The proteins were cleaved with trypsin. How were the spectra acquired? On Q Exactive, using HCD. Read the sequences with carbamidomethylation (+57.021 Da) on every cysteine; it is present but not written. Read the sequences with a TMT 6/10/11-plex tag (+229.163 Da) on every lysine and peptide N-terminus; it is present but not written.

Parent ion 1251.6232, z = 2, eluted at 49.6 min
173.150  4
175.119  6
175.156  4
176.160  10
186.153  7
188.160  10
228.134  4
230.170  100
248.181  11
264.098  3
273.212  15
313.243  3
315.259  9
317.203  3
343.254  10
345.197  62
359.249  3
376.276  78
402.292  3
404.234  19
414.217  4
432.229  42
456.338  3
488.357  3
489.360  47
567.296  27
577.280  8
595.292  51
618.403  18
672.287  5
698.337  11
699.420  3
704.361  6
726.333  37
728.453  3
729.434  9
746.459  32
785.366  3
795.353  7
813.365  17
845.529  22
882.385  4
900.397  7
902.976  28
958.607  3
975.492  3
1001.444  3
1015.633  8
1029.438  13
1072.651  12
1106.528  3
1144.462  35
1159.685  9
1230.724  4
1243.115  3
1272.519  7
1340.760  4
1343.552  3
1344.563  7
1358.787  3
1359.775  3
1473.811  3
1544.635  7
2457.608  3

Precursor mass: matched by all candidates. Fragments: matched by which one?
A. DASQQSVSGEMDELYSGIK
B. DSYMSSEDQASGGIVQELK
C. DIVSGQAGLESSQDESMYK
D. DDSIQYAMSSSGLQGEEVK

Answer: B
Looking at matched b and y ions, we get 3 for A, 23 for B, 2 for C and 2 for D.

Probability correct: 99%
Explained peaks:
- y1, 376.276
- y2, 489.360
- y3, 618.403
- y4, 746.459
- y5, 845.529
- y6, 958.607
- y7, 1015.633
- y8, 1072.651
- y9, 1159.685
- y10, 1230.724
- y11, 1358.787
- y12, 1473.811
- b1, 345.197
- b2, 432.229
- b3, 595.292
- b4, 726.333
- b5, 813.365
- b6, 900.397
- b7, 1029.438
- b8, 1144.462
- b9, 1272.519
- b10, 1343.552
- b13, 1544.635
- y1-NH3, 359.249
- y4-H2O, 728.453
- y4-NH3, 729.434
- b2-H2O, 414.217
- b3-H2O, 577.280
- b5-H2O, 795.353
- b6-H2O, 882.385
- a1, 317.203
- a2, 404.234
- a3, 567.296
- a4, 698.337
- a5, 785.366
- a7, 1001.444
- parent-NH3++, 1243.115
- VQ internal, 228.134
- cleaved tag, 230.170